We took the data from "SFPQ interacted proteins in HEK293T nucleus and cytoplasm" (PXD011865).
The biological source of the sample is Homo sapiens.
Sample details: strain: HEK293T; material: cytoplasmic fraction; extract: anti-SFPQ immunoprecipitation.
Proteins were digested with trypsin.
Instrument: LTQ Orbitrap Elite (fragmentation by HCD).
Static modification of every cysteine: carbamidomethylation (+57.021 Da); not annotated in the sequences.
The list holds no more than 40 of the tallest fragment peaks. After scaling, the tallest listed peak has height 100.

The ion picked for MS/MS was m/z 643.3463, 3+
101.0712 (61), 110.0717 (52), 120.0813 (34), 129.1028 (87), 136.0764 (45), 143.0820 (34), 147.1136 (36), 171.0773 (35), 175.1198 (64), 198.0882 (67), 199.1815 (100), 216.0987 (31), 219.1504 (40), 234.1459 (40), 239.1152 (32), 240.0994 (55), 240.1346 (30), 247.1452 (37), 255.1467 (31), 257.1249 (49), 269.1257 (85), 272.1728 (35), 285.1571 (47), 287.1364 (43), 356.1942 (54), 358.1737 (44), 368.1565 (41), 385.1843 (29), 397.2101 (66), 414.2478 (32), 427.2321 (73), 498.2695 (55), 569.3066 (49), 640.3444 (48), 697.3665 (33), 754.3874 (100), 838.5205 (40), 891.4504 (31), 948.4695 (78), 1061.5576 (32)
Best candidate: LLQQQQQLGHGGPEAAPR
Confidence in the match: confident
Calculated mass: 1927.0024 Da; From protein: Interferon regulatory factor 2-binding protein 2 (IRF2BP2, Q7Z5L9); Protein positions: 92-109; Neutral mass: 1927.017 Da; Specificity: one end was not made by the enzyme
Annotation:
101.0712 61 Imm-Q
110.0717 52 Imm-H
120.0813 34 none
129.1028 87 none
136.0764 45 none
143.0820 34 none
147.1136 36 none
171.0773 35 none
175.1198 64 y1
198.0882 67 none
199.1815 100 a2
216.0987 31 none
219.1504 40 none
234.1459 40 none
239.1152 32 none
240.0994 55 none
240.1346 30 internal-AAP
247.1452 37 none
255.1467 31 y2-NH3
257.1249 49 none
269.1257 85 none
272.1728 35 y2
285.1571 47 none
287.1364 43 none
356.1942 54 none
358.1737 44 none
368.1565 41 none
385.1843 29 internal-QQQ
397.2101 66 none
414.2478 32 y4
427.2321 73 internal-QQLG
498.2695 55 internal-LQQQ
569.3066 49 none
640.3444 48 y6
697.3665 33 y7
754.3874 100 y8
838.5205 40 none
891.4504 31 y9
948.4695 78 y10
1061.5576 32 y11